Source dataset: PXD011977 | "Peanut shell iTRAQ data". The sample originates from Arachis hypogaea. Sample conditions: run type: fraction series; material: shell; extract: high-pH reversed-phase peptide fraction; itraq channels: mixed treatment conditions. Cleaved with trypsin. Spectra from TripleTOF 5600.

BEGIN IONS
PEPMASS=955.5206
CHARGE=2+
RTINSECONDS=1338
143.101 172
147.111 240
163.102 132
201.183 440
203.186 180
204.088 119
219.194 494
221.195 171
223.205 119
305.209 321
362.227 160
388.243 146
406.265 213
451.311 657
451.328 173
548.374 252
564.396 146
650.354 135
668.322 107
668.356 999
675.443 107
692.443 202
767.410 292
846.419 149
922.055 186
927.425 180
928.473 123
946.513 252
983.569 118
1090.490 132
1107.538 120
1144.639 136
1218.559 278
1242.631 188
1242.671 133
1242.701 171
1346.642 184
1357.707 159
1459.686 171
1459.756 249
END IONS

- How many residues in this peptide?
  The peptide has 10 residues.

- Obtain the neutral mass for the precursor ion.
  (m/z − 1.00728) × 2 = 1909.027 Da.

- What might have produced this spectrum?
  [iTRAQ8plex]-TFDVC[Carbamidomethyl]YQQLK[iTRAQ8plex], 99%

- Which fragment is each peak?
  {"b3": 668.356, "y1": 451.311, "tag ion": 305.209, "b4": 767.410, "b7": 1218.559, "parent-H2O(2+)": 946.513, "b1": 406.265, "y3": 692.443, "b8": 1346.642, "b9": 1459.686, "y8": 1357.707, "y2": 564.396, "b3-H2O": 650.354, "y7": 1242.671, "b6": 1090.490, "y5": 983.569, "y3-NH3": 675.443}

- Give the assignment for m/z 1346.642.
  The peak at m/z 1346.642 is assigned to b8, which represents the first 8 residues (TFDVCYQQ), charge 1+.

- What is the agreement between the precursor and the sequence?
  Taking 955.5187 as the calculated m/z, the error equals +2.0 ppm.

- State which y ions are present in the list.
  y1, y2, y3, y5, y7 and y8.

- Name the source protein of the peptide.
  Triosephosphate isomerase (Ahy_B06g082725, A0A444YP41), residues 201 to 210 (shared; other genes: 1).